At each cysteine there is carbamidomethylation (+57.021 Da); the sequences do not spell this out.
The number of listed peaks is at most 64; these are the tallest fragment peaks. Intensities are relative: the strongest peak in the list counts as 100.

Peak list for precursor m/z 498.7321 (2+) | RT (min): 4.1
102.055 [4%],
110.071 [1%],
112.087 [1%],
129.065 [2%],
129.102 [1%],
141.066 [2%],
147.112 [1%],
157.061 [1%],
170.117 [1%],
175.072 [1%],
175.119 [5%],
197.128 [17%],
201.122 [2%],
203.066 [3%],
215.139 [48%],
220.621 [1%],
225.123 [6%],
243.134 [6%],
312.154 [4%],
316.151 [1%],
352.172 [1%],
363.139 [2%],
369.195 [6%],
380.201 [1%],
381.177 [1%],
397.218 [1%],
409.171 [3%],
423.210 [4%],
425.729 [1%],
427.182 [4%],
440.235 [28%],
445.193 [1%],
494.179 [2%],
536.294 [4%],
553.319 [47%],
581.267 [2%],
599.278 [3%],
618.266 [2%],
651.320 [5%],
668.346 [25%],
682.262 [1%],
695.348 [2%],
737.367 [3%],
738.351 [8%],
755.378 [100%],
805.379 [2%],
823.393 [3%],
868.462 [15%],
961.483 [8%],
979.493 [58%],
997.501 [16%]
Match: [Gln->pyro-Glu]-QNHMLNEK, 0.90
Formula: C41H65N13O14S
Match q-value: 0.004
Neutral mass: 995.450 Da
Order taken from the database: Q1-H3, L5-E7
Interpreted peaks:
147.112,y1+
363.139,b3+
494.179,b4+
129.102,y1-H2O+
102.055,immonium E
110.071,immonium H

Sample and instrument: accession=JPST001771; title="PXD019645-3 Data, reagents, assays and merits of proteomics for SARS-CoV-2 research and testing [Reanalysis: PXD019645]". Conditions of this sample: material: cells. The proteins had been digested by trypsin. Instrument | Orbitrap Fusion Lumos.